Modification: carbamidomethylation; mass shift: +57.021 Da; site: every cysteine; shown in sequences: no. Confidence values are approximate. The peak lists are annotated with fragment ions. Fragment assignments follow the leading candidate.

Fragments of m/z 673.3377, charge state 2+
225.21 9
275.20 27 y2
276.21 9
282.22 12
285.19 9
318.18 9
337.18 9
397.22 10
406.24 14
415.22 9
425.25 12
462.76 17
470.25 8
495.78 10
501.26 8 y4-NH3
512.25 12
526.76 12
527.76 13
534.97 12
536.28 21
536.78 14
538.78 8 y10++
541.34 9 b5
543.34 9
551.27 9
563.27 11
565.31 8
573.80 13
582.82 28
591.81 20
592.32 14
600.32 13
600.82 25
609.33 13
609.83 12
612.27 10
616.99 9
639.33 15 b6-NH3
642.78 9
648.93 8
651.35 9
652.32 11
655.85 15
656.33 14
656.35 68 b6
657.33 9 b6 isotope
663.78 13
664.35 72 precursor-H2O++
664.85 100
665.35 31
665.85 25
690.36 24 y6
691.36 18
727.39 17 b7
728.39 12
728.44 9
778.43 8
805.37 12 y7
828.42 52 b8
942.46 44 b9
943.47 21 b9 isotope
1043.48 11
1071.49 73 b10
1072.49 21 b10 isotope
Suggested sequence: RLAAEDATNEKQ, probability 0.99
Modified residues: none | Calculated mass: 1344.6634 Da | Share of listed intensity explained: 41% | Backbone bonds with an ion: 7 of 11 | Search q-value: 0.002 | Protein match: Neurofilament light polypeptide (NEFL, P07196) | Location: 147-158 | Organism: Homo sapiens | Precursor neutral mass: 1344.661 Da | Specificity: one end was not made by the enzyme

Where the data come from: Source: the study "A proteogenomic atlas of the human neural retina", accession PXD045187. The analysed material came from Homo sapiens. The sample: material: neural retina; clinical group: healthy (no visual impairment). The digest was prepared with chymotrypsin. The instrument in this experiment was timsTOF Pro 2. Fragment m/z values are accurate only to about 0.5.